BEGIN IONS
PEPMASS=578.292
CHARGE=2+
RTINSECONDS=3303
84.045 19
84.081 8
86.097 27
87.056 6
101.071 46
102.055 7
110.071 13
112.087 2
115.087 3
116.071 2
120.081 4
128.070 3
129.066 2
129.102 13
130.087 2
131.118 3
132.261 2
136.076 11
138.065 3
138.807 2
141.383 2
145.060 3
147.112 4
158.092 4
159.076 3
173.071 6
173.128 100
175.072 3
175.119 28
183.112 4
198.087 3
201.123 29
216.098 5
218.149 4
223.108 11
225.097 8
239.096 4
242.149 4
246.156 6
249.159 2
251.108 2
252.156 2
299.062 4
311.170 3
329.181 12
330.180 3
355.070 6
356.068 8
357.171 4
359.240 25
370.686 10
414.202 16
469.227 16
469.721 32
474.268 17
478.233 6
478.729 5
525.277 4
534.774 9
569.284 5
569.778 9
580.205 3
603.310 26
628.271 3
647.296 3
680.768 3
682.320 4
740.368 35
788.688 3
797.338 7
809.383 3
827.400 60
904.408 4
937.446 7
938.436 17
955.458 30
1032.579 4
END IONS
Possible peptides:
1. SLQSHEDLAR | high
Monoisotopic mass: 1154.5680 Da | Matched intensity: 80% | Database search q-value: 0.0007
Fragment matches:
y1 175.119
y2 246.156
y3 359.240
y4 474.268
y5 603.310
y6 740.368
y6^2 370.686
y7 827.400
y7^2 414.202
y8 955.458
y8^2 478.233
y9^2 534.774
b2 201.123
b3 329.181
b6 682.320
b7 797.338
y1-NH3 158.092
y7-H2O 809.383
y8-H2O 937.446
y8-NH3 938.436
y8-H2O^2 469.227
y8-NH3^2 469.721
b2-H2O 183.112
b3-H2O 311.170
a2 173.128
prec-H2O^2 569.284
prec-NH3^2 569.778
int. QS-H2O 198.087
int. QS 216.098
int. SH 225.097
int. LQ 242.149
imm. E-H2O 84.045
imm. L/I 86.097
imm. Q 101.071
imm. E 102.055
imm. H 110.071
imm. R-NH3 112.087

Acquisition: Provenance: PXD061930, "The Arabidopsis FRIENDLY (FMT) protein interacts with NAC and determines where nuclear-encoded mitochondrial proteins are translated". The biological source of the sample is Arabidopsis thaliana. The peptides result from digestion with trypsin. Which instrument? Q Exactive Plus.